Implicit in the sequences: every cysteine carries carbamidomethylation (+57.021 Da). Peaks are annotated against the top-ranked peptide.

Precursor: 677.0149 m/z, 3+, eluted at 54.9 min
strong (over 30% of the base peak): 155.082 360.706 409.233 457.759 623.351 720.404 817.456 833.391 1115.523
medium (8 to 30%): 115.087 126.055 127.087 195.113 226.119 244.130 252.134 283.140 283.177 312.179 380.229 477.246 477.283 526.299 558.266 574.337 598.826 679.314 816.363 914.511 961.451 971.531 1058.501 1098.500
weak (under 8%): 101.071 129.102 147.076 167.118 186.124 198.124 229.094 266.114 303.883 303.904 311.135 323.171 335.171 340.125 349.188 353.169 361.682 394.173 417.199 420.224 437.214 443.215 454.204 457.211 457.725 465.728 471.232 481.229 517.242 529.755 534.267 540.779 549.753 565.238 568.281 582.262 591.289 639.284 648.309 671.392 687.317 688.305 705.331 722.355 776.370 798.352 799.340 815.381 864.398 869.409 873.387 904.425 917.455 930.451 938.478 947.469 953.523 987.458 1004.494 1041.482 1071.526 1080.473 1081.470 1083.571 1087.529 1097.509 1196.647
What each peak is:
- y_1, 147.08
- y_2, 244.13
- y_12, 1196.65
- y_12^2, 598.83
- b_3, 229.09
- b_5, 454.20
- b_7, 648.31
- b_8, 705.33
- b_9, 833.39
- b_10, 930.45
- y_2-18, 226.12
- b_4-17, 340.13
- b_8-18, 687.32
- b_8-17, 688.31
- b_9-18, 815.38
- b_9-17, 816.36
- imm(Q), 101.07
ID: NGGQPPPGQPKGPPPPPGQPQ - 75% / PQGPPPQGGNQPQGPPPPPGK - 15%
Observed mass: 2028.023 Da

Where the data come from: Organism: Homo sapiens. Conditions of this sample: material: stimulated saliva; extract: LysC and trypsin digest; method: nano-LC C18 reversed phase, Q Exactive HF, top12 DDA HCD. Fragmentation method: HCD.